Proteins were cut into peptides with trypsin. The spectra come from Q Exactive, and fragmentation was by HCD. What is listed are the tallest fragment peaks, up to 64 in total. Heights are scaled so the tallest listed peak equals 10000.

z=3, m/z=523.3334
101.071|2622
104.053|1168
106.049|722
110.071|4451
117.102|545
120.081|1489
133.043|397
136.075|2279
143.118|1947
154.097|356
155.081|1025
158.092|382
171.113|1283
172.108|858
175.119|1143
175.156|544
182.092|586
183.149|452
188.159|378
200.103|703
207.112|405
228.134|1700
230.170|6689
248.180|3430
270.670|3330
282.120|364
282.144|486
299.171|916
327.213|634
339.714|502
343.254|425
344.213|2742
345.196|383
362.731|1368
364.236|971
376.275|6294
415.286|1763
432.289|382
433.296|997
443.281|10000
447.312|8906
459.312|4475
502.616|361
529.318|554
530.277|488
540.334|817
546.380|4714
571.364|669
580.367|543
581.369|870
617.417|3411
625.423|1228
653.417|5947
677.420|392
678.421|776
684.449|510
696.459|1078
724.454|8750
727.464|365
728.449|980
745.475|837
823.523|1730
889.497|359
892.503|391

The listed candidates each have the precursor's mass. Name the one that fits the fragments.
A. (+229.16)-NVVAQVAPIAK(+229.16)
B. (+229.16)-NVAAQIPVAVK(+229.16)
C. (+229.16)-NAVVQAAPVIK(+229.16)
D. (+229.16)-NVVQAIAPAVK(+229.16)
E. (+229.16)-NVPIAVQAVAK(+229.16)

Chosen: E ((+229.16)-NVPIAVQAVAK(+229.16)). Matches among the b and y ions: 4 for A, 4 for B, 2 for C, 4 for D and 11 for E.

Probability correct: 99%
Ion assignments: immonium Q = 101.071, internal-AV-CO = 143.118, internal-AV = 171.113, internal-QA-CO = 172.108, internal-QA = 200.103, internal-VQ = 228.134, whole tag = 230.170, internal-AVQ = 299.171, b(1)+ = 344.213, y(1)+ = 376.275, a(2)+ = 415.286, b(2)+ = 443.281, y(2)+ = 447.312, b(3)+ = 540.334, y(3)+ = 546.380, y(4)+ = 617.417, a(4)+ = 625.423, b(4)+ = 653.417, a(5)+ = 696.459, b(5)+ = 724.454, y(5)-NH3+ = 728.449, y(5)+ = 745.475, b(6)+ = 823.523